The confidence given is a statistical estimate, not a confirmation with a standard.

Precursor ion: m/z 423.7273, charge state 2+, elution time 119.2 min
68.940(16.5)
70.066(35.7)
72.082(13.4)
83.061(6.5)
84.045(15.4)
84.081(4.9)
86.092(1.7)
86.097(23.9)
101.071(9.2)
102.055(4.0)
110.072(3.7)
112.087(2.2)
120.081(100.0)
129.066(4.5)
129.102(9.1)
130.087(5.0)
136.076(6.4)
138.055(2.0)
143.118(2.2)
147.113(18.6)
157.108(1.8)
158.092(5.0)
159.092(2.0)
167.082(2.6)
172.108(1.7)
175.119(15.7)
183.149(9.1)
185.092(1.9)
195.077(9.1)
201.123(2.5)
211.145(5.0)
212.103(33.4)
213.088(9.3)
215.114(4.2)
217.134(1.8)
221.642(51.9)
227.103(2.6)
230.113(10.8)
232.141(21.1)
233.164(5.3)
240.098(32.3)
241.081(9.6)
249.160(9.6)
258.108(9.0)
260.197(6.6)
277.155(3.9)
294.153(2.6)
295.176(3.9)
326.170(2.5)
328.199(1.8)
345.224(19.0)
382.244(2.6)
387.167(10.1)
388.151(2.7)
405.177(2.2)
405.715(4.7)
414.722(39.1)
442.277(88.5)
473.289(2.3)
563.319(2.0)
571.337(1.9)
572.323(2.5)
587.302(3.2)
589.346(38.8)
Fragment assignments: 175.12: y1, 232.14: y2, 345.22: y3, 442.28: y4, 221.64: y4^2, 589.35: y5, 295.18: y5^2, 258.11: b2, 405.18: b3, 157.11: y1-H2O, 158.09: y1-NH3, 215.11: y2-NH3, 328.20: y3-NH3, 572.32: y5-NH3, 240.10: b2-H2O, 241.08: b2-NH3, 387.17: b3-H2O, 388.15: b3-NH3, 101.07: a1, 230.11: a2, 414.72: parent-H2O^2, 183.15: PL-CO internal, 211.15: PL internal, 70.07: immonium P, 84.05: immonium E-H2O, 86.10: immonium L/I, 102.06: immonium E, 112.09: immonium R-NH3, 120.08: immonium F
Possible identities: {"QEFPLGR": "99%"}
Modified residues: none
Molecular formula: C38H59N11O11
Calculated monoisotopic mass: 845.4396 Da
Precursor mass error: +0.6 ppm
Explained intensity: 73%
Cleavages seen: 5 of 6
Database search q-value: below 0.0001
Taxon: Danio rerio
Residues the ladder does not order: Q1-E2

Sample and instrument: The sample derives from Danio rerio. Sample conditions: material: whole brain homogenate. Digestion enzyme: trypsin. Measured on Q Exactive.